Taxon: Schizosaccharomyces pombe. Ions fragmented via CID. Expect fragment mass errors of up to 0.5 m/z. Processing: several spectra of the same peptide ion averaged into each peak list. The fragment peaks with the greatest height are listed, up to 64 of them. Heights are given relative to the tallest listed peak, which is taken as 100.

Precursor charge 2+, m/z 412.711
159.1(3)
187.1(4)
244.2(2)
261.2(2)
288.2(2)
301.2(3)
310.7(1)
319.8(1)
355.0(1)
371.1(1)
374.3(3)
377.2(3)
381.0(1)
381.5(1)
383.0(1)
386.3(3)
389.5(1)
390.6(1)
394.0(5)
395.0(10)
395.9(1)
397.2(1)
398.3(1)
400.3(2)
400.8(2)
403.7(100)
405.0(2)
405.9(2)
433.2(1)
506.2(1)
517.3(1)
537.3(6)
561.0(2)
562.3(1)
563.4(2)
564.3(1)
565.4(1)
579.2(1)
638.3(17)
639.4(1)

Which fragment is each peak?
precursor-18^2 403.7
y5 638.3
y4 537.3
b2 187.1
y3 374.3
a2 159.1
b3 288.2
y5 13C 639.4

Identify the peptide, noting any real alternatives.
DATYINK - 98%